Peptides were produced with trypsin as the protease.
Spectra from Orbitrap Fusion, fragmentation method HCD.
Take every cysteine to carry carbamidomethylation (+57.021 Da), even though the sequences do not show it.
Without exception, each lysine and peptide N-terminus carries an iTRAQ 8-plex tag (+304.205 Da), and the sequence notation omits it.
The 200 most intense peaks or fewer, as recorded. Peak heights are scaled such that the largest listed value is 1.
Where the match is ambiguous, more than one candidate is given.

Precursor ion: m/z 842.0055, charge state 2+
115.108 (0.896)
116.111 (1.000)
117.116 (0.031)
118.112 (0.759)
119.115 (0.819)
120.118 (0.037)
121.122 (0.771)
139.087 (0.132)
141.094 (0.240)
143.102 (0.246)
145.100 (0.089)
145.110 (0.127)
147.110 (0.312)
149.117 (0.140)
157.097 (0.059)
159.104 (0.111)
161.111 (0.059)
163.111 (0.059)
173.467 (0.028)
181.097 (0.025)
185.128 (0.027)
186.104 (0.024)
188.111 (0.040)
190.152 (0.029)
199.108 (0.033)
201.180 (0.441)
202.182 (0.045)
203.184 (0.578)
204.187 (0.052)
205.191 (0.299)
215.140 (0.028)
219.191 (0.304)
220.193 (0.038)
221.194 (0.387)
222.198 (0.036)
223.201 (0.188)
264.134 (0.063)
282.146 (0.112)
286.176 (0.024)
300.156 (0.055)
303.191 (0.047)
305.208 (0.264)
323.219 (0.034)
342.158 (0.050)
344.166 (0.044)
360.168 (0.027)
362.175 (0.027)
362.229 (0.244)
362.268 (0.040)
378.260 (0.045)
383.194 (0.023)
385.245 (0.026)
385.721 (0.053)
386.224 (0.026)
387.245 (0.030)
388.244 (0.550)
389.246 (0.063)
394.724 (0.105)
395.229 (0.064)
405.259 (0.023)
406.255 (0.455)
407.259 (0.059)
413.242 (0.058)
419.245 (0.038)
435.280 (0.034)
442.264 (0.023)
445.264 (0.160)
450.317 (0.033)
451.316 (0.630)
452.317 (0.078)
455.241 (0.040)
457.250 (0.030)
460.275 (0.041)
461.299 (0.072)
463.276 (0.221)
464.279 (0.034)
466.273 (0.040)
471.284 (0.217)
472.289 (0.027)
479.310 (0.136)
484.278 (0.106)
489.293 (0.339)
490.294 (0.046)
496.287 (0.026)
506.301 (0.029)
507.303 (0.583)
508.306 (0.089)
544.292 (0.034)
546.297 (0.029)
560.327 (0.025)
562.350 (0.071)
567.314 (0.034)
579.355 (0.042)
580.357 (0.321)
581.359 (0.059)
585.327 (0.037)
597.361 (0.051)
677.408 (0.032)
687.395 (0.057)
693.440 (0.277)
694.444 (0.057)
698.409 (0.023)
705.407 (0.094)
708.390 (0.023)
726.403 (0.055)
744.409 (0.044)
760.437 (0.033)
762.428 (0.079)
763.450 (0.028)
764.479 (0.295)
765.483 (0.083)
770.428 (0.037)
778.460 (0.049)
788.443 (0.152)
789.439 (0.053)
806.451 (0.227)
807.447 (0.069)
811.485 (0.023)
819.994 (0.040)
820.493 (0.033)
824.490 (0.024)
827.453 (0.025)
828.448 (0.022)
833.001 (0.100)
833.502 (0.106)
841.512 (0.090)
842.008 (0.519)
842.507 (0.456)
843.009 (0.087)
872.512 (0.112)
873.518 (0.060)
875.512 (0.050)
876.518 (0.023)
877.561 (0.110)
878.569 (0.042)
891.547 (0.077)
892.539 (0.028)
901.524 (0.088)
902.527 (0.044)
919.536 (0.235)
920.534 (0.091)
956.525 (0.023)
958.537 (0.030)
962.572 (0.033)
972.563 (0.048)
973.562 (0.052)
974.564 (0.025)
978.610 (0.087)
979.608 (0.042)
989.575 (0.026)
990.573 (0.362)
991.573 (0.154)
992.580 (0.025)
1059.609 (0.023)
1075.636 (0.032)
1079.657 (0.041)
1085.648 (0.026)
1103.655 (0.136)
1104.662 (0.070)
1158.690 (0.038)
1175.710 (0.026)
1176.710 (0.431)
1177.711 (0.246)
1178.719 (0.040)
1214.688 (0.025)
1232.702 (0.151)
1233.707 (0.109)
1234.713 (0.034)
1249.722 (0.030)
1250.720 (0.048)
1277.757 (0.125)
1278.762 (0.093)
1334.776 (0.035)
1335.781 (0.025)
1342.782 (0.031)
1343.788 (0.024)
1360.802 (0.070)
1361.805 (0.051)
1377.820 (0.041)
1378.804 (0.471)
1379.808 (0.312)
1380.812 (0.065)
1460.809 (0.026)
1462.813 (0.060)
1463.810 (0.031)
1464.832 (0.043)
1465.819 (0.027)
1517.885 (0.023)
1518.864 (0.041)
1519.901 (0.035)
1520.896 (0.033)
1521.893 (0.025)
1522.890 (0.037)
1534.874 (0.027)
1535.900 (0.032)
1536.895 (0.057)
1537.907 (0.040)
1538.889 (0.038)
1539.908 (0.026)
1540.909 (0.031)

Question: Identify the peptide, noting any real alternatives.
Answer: TTPTTLALEK (secure)

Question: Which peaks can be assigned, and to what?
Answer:
y1 +K 451.316
y2 +E 580.357
y3 +L 693.440
y4 +A 764.479
y5 +L 877.561
y6 +T 978.610
y7 +T 1079.657
y8 +P 1176.710
y9 +T 1277.757
b1 +T 406.255
b2 +T 507.303
b4 +PT 705.407
b5 +T 806.451
b6 +L 919.536
b7 +A 990.573
b8 +L 1103.655
b9 +E 1232.702
y2-18 562.350
y8-18 1158.690
b2-18 489.293
b4-18 687.395
b5-18 788.443
b6-18 901.524
b7-18 972.563
b8-18 1085.648
b9-18 1214.688
a1 378.260
a2 479.310
a4 677.408
a5 778.460
a6 891.547
a7 962.572
parent-18^2 833.001
parent^2 842.008
internal TP-18 181.097
internal LA 185.128
internal TP 199.108
internal TL 215.140
internal TPT-18 282.146
internal TLA 286.176
internal TPT 300.156
internal PTTLAL 597.361
reporter 115.108
reporter 116.111
reporter 117.116
reporter 118.112
reporter 119.115
reporter 120.118
reporter 121.122
b1+i 407.259
y1+i 452.317
b2-18+i 490.294
b2+i 508.306
y2+i 581.359
y3+i 694.444
y4+i 765.483
b5+i 807.447
parent-18^2+i 833.502
parent^2+i 842.507
parent^2+2i 843.009
y5+i 878.569
b6-18+i 902.527
b6+i 920.534
b7-18+i 973.562
b7-18+2i 974.564
y6+i 979.608
b7+i 991.573
b7+2i 992.580
b8+i 1104.662
y8+i 1177.711
y8+2i 1178.719
b9+i 1233.707
b9+2i 1234.713
y9+i 1278.762

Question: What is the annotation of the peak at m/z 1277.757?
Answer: m/z 1277.757 is assigned as y9, that is, the last 9 residues (TPTTLALEK), charge 1+.

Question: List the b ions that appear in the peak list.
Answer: b1, b2, b4, b5, b6, b7, b8 and b9.

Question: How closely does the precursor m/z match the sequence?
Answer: By calculation the m/z is 842.0111, which means an error of -6.6 ppm.